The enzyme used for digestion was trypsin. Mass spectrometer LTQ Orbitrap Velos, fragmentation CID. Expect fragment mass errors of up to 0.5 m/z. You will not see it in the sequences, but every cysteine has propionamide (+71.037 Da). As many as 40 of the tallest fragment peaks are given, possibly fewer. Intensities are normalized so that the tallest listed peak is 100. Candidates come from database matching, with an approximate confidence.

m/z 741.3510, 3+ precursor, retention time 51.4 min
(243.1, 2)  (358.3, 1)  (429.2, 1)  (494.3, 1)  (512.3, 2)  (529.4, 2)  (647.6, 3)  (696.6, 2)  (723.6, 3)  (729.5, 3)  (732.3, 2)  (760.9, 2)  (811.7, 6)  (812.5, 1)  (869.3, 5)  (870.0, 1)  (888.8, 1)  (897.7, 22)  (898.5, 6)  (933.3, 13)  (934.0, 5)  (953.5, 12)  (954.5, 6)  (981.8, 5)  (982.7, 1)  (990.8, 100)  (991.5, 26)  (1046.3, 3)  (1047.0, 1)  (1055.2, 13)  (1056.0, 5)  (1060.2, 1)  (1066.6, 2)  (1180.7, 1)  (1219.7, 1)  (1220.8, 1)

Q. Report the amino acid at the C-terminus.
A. Arginine, written R.

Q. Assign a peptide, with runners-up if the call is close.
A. IEDAGDTEFLSGQQVDRWR
Estimated confidence: high, 99%

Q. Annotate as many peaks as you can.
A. 990.8 y17²⁺, 897.7 y15²⁺, 1055.2 y18²⁺, 933.3 y16²⁺, 811.7 y13²⁺, 869.3 y14²⁺, 243.1 b2, 696.6 y11²⁺, 429.2 b4

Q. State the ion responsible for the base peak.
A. m/z 990.8 corresponds to y17²⁺, i.e. the last 17 residues (DAGDTEFLSGQQVDRWR), charge 2+.